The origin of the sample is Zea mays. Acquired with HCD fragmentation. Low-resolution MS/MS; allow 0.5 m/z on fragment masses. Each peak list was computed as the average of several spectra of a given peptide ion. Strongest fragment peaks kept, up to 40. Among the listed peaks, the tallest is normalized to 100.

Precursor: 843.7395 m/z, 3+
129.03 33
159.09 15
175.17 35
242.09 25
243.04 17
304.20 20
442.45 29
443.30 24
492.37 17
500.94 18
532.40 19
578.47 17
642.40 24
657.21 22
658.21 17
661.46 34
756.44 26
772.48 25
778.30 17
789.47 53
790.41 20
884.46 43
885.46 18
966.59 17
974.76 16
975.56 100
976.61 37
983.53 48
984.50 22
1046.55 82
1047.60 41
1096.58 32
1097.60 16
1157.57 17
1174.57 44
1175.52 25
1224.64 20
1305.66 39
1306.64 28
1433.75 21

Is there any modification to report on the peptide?
No, none to report.

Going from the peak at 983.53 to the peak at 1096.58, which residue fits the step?
They sit 113.05 apart, and that matches leucine or isoleucine (L/I) (residue mass 113.08).

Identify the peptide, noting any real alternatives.
KPSEEANQVLQMQAWQEEVER (prob. 99%)

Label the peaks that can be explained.
imm(W) 159.09
y1 175.17
y2 304.20
b9(2+) 492.37
y4 532.40
b6 642.40
y5 661.46
b7 756.44
y6-NH3 772.48
b14(2+) 778.30
y6 789.47
y6 isotope 790.41
b8 884.46
b8 isotope 885.46
b9-NH3 966.59
y7 975.56
y7 isotope 976.61
b9 983.53
b9 isotope 984.50
y8 1046.55
y8 isotope 1047.60
b10 1096.58
b10 isotope 1097.60
y9-NH3 1157.57
y9 1174.57
y9 isotope 1175.52
b11 1224.64
y10 1305.66
y10 isotope 1306.64
y11 1433.75

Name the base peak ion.
What appears at m/z 975.56 is y7, namely the last 7 residues (WQEEVER), charge 1+.

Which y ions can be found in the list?
y1, y2, y4, y5, y6, y7, y8, y9, y10 and y11.

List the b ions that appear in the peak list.
b6, b7, b8, b9, b10, b11 and b14.

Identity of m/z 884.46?
The signal at m/z 884.46 corresponds to b8, namely the first 8 residues (KPSEEANQ), charge 1+.